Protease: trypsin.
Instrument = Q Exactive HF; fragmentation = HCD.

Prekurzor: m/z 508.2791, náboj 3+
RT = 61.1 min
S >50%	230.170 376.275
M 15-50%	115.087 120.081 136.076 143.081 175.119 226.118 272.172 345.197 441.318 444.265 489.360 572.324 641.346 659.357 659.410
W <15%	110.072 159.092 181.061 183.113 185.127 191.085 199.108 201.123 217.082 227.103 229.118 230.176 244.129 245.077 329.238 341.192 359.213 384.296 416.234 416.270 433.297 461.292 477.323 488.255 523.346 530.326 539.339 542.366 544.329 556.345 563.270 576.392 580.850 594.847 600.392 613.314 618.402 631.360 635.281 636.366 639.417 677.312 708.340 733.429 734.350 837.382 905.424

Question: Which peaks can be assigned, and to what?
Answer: cleaved tag (230.170), b1 (345.197), y1 (376.275), a2 (416.270), b2 (444.265), y2 (489.360), a3 (544.329), b3 (572.324), y3-H2O (600.392), y3 (618.402), a4 (631.360), b4-H2O (641.346), b4 (659.357), y4 (733.429), b6 (905.424)

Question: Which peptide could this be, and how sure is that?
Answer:
- (+229.16)-DVQSMDELK(+229.16) [99%]

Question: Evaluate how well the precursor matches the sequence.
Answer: The calculated m/z comes out at 508.2778, for an error of +2.6 ppm.

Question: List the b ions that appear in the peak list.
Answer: b1, b2, b3, b4 and b6.

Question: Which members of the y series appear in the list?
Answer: y1, y2, y3 and y4.

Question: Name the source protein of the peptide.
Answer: Transcription elongation factor SPT6 (SUPT6H, Q7KZ85), residues 453 to 461.